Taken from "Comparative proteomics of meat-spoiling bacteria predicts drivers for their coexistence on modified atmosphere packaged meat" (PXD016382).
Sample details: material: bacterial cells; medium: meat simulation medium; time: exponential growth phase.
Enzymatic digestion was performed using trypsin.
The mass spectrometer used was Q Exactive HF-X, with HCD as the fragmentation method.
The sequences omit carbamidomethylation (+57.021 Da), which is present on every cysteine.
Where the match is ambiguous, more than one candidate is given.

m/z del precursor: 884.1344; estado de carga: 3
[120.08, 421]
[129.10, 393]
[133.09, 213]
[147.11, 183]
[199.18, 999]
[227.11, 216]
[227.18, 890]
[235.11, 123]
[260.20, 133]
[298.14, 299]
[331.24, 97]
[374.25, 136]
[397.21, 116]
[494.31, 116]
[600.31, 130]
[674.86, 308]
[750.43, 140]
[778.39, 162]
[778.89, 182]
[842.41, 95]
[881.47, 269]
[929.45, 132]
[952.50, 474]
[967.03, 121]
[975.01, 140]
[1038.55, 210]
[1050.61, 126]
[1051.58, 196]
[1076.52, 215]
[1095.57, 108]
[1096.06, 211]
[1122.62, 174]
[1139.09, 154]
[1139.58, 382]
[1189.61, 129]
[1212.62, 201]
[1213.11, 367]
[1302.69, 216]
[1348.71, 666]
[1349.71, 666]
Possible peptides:
  LLFSGGQGGDEKIPEAVAMQQYALK | 0.99
PTMs: none | Formula: C118H188N30O37S | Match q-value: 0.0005 | Residues whose order the peaks leave open: Q7-K12, P14-E15
Identified fragments:
147.11: y1
260.20: y2
331.24: y3
494.31: y4
750.43: y6
881.47: y7
952.50: y8
1051.58: y9
1122.62: y10
1348.71: y12
674.86: y12^2
1038.55: y19^2
1095.57: y21^2
1212.62: y23^2
227.18: b2
374.25: b3
1189.61: b12
1302.69: b13
129.10: y1-H2O
199.18: a2
227.11: int PE
235.11: int FS
298.14: int PEA
397.21: int PEAV
120.08: imm F
1096.06: y21^2 iso1
1213.11: y23^2 iso1
1349.71: y12 iso1